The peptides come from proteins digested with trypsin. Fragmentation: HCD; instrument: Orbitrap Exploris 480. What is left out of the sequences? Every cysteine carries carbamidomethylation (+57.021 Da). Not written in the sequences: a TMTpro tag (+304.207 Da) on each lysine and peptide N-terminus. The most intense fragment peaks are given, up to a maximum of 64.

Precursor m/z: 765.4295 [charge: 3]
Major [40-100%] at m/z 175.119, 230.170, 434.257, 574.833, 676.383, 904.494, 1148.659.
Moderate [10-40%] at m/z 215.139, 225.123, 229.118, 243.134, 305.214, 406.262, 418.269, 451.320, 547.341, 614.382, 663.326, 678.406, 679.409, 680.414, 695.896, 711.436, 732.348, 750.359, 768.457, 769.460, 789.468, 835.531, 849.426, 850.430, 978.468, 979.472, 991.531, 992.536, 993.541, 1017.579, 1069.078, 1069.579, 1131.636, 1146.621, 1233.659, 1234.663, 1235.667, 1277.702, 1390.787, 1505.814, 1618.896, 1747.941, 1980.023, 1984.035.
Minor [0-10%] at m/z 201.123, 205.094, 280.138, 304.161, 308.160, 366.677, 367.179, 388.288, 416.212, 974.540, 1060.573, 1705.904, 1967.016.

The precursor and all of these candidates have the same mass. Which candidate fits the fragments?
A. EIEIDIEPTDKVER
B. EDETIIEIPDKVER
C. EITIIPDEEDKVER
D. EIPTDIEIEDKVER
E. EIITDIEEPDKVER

Best fit: A

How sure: 0.99
Assignments:
175.119,y1
201.123,internal ID-CO
215.139,internal IE-CO
225.123,internal IE-H2O
229.118,internal ID
243.134,internal IE
304.161,y2
305.214,intact tag
406.262,a1
418.269,y4++
434.257,b1
547.341,b2
574.833,y7++
676.383,b3
695.896,y9++
789.468,b4
835.531,y4
904.494,b5
1017.579,b6
1131.636,y7-NH3
1146.621,b7
1148.659,y7
1277.702,y8
1390.787,y9
1505.814,y10
1618.896,y11
1747.941,y12
Probable co-eluting peptide: DENSVELTMAEGPYK (3+, m/z 764.40): y1 451.320, y2 614.382, b3 663.326, y3 711.436, b4 750.359, y4 768.457, b5 849.426, b6 978.468